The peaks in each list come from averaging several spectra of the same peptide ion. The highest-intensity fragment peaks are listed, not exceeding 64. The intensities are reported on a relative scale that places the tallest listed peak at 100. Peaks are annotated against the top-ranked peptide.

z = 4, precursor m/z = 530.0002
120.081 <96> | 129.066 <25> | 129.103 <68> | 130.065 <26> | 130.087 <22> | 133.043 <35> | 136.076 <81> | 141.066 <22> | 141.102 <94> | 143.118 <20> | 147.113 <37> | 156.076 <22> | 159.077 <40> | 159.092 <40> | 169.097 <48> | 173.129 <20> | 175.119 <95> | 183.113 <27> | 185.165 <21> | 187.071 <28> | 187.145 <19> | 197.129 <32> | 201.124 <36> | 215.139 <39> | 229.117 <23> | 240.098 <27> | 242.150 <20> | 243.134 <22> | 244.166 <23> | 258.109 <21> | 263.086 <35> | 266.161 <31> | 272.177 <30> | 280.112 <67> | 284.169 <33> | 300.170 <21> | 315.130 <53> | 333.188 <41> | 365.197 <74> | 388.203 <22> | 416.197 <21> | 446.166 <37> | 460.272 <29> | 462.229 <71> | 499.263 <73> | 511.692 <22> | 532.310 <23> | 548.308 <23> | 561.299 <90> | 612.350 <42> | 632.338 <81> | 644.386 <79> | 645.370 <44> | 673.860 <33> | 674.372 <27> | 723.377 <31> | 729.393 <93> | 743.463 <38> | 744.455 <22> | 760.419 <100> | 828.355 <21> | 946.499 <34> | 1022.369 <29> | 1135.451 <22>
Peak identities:
- y_1+, 147.113
- y_2+, 284.169
- y_4+, 499.263
- y_5+, 612.350
- y_9++, 548.308
- b_7++, 446.166
- b_8+, 1022.369
- b_8++, 511.692
- b_9+, 1135.451
- y_1-H2O+, 129.103
- y_1-NH3+, 130.087
- y_2-H2O+, 266.161
- y_6-NH3+, 723.377
- a_1+, 133.043
- a_2+, 280.112
- imm(F), 120.081
Sequence: C(cam)FESTHEMLLEQLSQHK
Posterior probability: 0.90
Mods: carbamidomethylation on C1
Formula: C90H141N25O30S2
Theoretical neutral mass: 2115.9718 Da
Share of listed intensity explained: 25%
Cleavages seen: 7 of 16
Protein's organism: Escherichia coli
Residues whose order the peaks leave open: C1-E7, L10-Q12, S14-Q15

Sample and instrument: organism=Escherichia coli. Frag. method: HCD.